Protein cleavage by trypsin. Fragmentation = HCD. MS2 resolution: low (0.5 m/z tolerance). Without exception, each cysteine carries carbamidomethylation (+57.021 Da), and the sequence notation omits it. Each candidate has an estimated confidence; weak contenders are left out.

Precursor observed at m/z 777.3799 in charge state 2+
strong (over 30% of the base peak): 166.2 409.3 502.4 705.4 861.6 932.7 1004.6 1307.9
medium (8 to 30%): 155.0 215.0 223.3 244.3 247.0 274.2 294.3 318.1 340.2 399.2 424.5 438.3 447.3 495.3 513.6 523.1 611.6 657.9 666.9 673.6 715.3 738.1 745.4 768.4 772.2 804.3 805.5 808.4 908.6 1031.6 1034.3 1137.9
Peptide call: VM(ox)FEVAGVTEEQAK, 90%
Mods: oxidation on M2
Formula: C67H108N16O24S
Calculated monoisotopic mass: 1552.7443 Da
Precursor error: +0.6 ppm
Bonds covered: 6 of 13
Source protein: Large ribosomal subunit protein uL16 (rplP, Q9RXJ5)
Position in protein: 102-115
Taxon: Deinococcus radiodurans
Neutral mass: 1552.745 Da
Fragment assignments:
- y6, 705.4
- y7, 804.3
- y8, 861.6
- y9, 932.7
- y10, 1031.6
- y12, 1307.9
- b2, 247.0
- b4, 523.1
- a4, 495.3
- p-H2O^2+, 768.4